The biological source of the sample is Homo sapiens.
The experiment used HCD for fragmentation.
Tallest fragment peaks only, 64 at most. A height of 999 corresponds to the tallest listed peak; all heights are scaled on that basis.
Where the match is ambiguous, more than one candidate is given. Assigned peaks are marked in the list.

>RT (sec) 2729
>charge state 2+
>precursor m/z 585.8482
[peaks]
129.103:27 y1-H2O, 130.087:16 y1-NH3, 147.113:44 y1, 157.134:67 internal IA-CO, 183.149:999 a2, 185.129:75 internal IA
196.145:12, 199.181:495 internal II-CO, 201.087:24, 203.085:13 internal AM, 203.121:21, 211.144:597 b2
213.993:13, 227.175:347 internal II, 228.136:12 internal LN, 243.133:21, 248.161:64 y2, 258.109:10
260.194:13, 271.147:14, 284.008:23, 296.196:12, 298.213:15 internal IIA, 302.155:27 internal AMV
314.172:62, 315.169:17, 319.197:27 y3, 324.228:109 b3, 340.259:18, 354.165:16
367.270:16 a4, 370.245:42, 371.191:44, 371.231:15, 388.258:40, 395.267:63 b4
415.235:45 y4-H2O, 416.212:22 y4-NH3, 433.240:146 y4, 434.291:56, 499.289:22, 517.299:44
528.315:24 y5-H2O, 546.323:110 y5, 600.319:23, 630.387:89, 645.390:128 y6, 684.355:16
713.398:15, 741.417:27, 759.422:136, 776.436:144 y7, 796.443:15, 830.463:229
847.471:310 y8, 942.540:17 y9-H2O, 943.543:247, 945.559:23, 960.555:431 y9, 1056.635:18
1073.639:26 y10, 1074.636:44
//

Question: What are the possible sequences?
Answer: PIIAMVLNATK [99%]

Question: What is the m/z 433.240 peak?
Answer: m/z 433.240 is due to y4, that is, the last 4 residues (NATK), charge 1+.

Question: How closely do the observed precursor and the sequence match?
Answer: The calculated m/z comes out at 585.8494, for an error of -2.0 ppm.

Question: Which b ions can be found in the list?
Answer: b2, b3 and b4.

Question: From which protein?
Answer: Pyrin and HIN domain-containing protein 1 (PYHIN1, Q6K0P9), residues 214 to 224.